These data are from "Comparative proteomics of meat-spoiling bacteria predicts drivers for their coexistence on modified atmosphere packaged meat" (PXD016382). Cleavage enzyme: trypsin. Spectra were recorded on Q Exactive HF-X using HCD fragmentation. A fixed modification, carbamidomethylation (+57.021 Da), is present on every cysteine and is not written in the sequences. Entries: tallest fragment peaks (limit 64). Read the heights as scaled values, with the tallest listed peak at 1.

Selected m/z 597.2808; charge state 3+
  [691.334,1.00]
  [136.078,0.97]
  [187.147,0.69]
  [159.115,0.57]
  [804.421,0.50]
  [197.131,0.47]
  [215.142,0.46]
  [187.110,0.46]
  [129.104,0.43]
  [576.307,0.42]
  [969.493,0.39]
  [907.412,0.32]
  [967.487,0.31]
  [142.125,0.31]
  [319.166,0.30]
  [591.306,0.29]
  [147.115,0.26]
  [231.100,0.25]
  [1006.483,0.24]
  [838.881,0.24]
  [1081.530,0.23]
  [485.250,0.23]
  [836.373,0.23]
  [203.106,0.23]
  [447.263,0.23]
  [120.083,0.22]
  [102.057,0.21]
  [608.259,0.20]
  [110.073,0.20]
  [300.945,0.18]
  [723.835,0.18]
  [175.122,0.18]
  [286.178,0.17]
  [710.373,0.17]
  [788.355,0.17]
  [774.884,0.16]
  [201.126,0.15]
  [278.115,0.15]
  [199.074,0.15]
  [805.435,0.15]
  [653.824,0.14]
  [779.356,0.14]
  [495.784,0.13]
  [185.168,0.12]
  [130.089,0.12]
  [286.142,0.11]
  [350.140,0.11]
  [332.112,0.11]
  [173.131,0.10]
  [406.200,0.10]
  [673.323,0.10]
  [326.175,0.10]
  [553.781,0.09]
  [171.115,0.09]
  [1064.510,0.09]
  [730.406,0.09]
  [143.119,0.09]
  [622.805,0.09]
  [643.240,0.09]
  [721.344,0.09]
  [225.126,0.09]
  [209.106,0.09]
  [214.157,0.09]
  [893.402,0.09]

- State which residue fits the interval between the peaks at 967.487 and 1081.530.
  The gap equals 114.043 and corresponds to asparagine (N), which has a residue mass of 114.043.

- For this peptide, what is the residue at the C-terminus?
  Lysine, written K.

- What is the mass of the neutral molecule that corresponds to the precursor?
  By the relation M = (m/z − 1.00728) × 3, M is 1788.821 Da.

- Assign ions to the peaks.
  m/z 147.12: y1 +K
m/z 319.17: y3 +GD
m/z 447.26: y4 +K
m/z 576.31: y5 +E
m/z 691.33: y6 +N[Deamidated]
m/z 804.42: y7 +I
m/z 967.49: y8 +Y
m/z 1081.53: y9 +N
m/z 622.81: y10 2+ +Y
m/z 723.84: y12 2+ +SD
m/z 788.36: y13 2+ +E
m/z 838.88: y14 2+ +T
m/z 215.14: b2 +IT
m/z 129.10: y1-H2O
m/z 130.09: y1-NH3
m/z 673.32: y6-H2O
m/z 1064.51: y9-NH3
m/z 779.36: y13-H2O 2+
m/z 197.13: b2-H2O
m/z 326.18: b3-H2O
m/z 187.15: a2
m/z 203.11: int TE-CO
m/z 231.10: int TE
m/z 278.12: int YN
m/z 332.11: int ESD
m/z 102.06: imm E
m/z 136.08: imm Y

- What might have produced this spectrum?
  1. ITESDYNYIN[Deamidated]EKGDK	very strong

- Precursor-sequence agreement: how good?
  The calculated m/z is 597.2757, so the error is +8.5 ppm.

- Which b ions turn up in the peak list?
  b2.